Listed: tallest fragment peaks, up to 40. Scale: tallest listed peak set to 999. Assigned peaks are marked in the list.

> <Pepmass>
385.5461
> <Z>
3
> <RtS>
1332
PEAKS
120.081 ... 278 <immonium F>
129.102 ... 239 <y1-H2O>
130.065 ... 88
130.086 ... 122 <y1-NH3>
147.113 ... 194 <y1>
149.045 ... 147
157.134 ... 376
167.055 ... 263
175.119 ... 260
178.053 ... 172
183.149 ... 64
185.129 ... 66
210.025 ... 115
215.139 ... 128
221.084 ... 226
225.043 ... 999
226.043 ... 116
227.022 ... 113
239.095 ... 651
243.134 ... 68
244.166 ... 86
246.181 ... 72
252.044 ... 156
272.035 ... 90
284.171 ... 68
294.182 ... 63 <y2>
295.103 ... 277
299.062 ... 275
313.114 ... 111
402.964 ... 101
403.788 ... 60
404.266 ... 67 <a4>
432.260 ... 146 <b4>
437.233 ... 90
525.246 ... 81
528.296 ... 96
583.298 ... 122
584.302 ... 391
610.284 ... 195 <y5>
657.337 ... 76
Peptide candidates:
  KFGVLSDNFK [90%]
Calculated mass: 1153.6132 Da
Precursor mass error: +2.9 ppm
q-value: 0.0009
Species: Homo sapiens
Observed mass: 1153.616 Da
Order taken from the database: K1-V4, S6-N8

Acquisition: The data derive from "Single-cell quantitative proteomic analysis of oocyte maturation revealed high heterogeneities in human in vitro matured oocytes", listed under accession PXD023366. Biological source: Homo sapiens. Recorded for this sample: material: oocyte (single cell); time: metaphase II; treatment: in vitro maturation. Enzyme: trypsin. Spectra were recorded on Q Exactive HF using HCD fragmentation.